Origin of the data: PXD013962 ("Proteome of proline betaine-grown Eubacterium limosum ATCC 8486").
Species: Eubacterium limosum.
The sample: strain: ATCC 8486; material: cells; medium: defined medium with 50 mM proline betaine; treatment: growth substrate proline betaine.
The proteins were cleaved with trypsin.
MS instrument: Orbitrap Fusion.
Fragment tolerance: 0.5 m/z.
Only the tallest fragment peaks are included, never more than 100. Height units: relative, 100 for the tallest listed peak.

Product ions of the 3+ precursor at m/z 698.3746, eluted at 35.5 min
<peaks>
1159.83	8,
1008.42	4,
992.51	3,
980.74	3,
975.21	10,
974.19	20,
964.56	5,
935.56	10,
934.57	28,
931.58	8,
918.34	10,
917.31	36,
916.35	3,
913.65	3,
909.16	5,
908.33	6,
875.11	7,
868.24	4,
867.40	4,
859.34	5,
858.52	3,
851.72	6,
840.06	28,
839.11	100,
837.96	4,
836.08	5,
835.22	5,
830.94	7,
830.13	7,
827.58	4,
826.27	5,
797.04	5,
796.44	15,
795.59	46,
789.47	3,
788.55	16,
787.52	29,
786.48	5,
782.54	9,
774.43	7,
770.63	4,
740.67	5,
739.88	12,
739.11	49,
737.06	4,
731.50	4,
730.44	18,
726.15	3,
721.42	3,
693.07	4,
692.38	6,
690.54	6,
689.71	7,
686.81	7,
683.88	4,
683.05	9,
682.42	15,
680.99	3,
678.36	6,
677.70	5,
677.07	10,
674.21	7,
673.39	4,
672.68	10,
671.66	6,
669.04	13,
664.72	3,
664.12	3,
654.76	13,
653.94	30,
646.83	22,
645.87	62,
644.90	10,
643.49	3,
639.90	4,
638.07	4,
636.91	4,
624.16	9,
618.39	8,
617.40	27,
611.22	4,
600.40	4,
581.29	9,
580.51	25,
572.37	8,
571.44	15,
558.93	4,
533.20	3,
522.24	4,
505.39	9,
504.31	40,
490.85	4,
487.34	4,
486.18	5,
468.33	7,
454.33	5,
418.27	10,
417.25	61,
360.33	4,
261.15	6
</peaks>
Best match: NPLEKPYMSVFGLISGVNK, near certain
Modifications: none
Formula: C96H153N23O27S
Calculated monoisotopic mass: 2092.1027 Da
Share of listed intensity explained: 54%
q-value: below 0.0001
Protein match: PTS galactitol transporter subunit IIB (B2M23_10940, A0AAC9QUY7)
Residues: 64-82
Assignments: y2 = 261.15, y3 = 360.33, y4 = 417.25, y4 13C = 418.27, b4 = 454.33, y5 = 504.31, y5 13C = 505.39, b10-H2O^2 = 571.44, b10^2 = 580.51, y6-NH3 = 600.40, y6 = 617.40, y6 13C = 618.39, b11-H2O^2 = 644.90, b11^2 = 653.94, b12^2 = 682.42, y7 = 730.44, y7 13C = 731.50, b13^2 = 739.11, y8 = 787.52, y8 13C = 788.55, b14^2 = 795.59, b15^2 = 839.11, b17^2 = 917.31, y9 = 934.57, y9 13C = 935.56, b18^2 = 974.19